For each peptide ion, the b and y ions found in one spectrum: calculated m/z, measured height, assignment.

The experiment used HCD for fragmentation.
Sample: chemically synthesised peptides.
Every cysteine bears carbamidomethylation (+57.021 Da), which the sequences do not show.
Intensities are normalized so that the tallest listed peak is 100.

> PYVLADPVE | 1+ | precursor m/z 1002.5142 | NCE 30
247.129	3	y2
261.123	79	b2
344.182	32	y3
360.192	100	b3
459.209	11	y4
473.276	29	b4
530.246	2	y5
544.313	18	b5
643.330	3	y6
659.340	52	b6
756.393	3	b7
855.461	2	b8

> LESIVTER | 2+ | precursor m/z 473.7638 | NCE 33
175.119	13	y1
243.134	25	b2
304.162	3	y2
330.166	8	b3
405.209	14	y3
504.278	34	y4
617.362	12	y5
704.394	100	y6
833.436	23	y7

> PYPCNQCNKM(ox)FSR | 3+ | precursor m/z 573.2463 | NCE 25
261.123	15	b2
600.766	1	y9^2
680.781	3	y10^2
729.308	100	y11^2
810.839	7	y12^2

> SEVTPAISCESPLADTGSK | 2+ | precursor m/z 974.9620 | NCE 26
217.082	12	b2
316.150	15	b3
392.214	6	y4
417.198	31	b4
507.241	3	y5
514.251	2	b5
578.278	5	y6
585.288	7	b6
682.822	2	y13^2
698.372	21	b7
766.867	100	y15^2
785.404	4	b8
788.415	13	y8
817.391	30	y16^2
866.925	4	y17^2
875.447	10	y9
945.435	2	b9
1004.490	5	y10
1074.477	1	b10
1161.509	2	b11
1164.520	10	y11
1251.552	45	y12
1364.636	8	y13
1435.673	2	y14
1442.683	1	b14
1532.726	34	y15